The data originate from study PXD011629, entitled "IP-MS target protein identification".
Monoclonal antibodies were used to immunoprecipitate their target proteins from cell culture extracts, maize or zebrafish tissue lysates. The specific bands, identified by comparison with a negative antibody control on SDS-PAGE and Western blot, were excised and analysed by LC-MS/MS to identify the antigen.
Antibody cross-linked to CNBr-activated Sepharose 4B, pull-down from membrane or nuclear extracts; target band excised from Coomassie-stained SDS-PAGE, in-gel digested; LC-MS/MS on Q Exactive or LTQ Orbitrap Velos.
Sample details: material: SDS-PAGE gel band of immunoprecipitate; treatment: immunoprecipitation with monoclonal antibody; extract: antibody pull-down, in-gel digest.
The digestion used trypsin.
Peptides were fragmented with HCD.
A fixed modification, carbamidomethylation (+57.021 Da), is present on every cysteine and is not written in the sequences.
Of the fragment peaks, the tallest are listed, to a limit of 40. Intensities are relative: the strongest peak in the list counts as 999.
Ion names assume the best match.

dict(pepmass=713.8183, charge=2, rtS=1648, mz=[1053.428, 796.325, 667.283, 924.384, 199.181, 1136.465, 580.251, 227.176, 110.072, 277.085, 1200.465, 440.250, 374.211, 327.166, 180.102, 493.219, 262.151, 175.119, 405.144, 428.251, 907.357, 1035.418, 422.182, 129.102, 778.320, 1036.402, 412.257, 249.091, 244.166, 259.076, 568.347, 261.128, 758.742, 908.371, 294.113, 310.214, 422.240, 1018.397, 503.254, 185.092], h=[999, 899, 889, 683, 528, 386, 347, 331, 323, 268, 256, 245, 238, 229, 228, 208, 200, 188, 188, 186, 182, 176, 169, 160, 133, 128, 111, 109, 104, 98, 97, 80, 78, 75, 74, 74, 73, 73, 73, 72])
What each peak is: y1 at 175.119, a2 at 199.181, b2 at 227.176, internal M[+15.9949]E-CO at 249.091, internal M[+15.9949]E-H2O at 259.076, internal LM[+15.9949] at 261.128, y2 at 262.151, internal M[+15.9949]E at 277.085, b3-CH4SO at 310.214, b3 at 374.211, internal M[+15.9949]EQ at 405.144, y3 at 422.182, y4 at 493.219, b4 at 503.254, y5 at 580.251, y6 at 667.283, y7-H2O at 778.320, y7 at 796.325, y8-NH3 at 907.357, y8 at 924.384, y9-H2O at 1035.418, y9-NH3 at 1036.402, y9 at 1053.428, y10-CH4SO at 1136.465, y10 at 1200.465
Possible peptides:
- LLM[+15.9949]EQESSACSR [confident]
Molecular formula: C55H95N17O23S2 | Theoretical neutral mass: 1425.6228 Da | Precursor error: -0.5 ppm | Cleavages seen: 10 of 11 | Organism: Homo sapiens